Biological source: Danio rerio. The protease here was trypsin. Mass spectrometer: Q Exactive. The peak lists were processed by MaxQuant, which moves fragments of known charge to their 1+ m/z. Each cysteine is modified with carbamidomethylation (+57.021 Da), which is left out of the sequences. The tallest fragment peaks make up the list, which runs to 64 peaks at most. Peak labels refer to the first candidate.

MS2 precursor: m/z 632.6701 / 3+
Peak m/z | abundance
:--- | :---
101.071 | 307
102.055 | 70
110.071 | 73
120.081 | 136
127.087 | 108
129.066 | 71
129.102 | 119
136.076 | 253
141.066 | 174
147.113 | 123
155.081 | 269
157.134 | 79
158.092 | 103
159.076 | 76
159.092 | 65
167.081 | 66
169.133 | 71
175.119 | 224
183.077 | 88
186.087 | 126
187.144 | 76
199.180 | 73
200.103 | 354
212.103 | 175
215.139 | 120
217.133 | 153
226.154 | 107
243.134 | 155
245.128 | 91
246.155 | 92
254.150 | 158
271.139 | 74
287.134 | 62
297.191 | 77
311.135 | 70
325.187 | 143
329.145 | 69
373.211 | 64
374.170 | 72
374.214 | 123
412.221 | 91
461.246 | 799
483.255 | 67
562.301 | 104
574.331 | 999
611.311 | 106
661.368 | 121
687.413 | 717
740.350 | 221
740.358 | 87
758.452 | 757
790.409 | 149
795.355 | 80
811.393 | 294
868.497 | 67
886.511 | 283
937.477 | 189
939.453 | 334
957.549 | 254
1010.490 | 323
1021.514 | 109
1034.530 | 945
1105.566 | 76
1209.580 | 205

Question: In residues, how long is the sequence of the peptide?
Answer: 19 residues long.

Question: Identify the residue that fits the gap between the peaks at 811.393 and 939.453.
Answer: The two peaks differ by 128.060; this matches glutamine (Q), residue mass 128.059.

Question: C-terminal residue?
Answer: Arginine (R).

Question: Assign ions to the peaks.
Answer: 101.071 is immonium Q | 102.055 is immonium E | 127.087 is a2 | 141.066 is internal-AS-18 | 155.081 is b2 | 158.092 is y1-17 | 159.076 is internal-AS | 175.119 is y1 | 200.103 is internal-AQ | 226.154 is a3 | 246.155 is y2 | 254.150 is b3 | 271.139 is internal-AQA | 287.134 is internal-SAQ | 297.191 is a4 | 311.135 is internal-AQE-18 | 325.187 is b4 | 329.145 is internal-AQE | 374.214 is y3 | 412.221 is b5 | 461.246 is y4 | 483.255 is b6 | 574.331 is y5 | 611.311 is b7 | 687.413 is y6 | 740.358 is b8 | 758.452 is y7 | 811.393 is b9 | 868.497 is y8-18 | 886.511 is y8 | 939.453 is b10 | 957.549 is y9 | 1010.490 is b11 | 1209.580 is b13

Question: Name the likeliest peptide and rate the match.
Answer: GPVASAQEAQAQAILSQAR, 99%

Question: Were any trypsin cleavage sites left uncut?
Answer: Count: 0.

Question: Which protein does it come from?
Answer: Collagen alpha-2(XI) chain isoform X1 (col11a2, A0AB32T5W0), residues 749 to 767.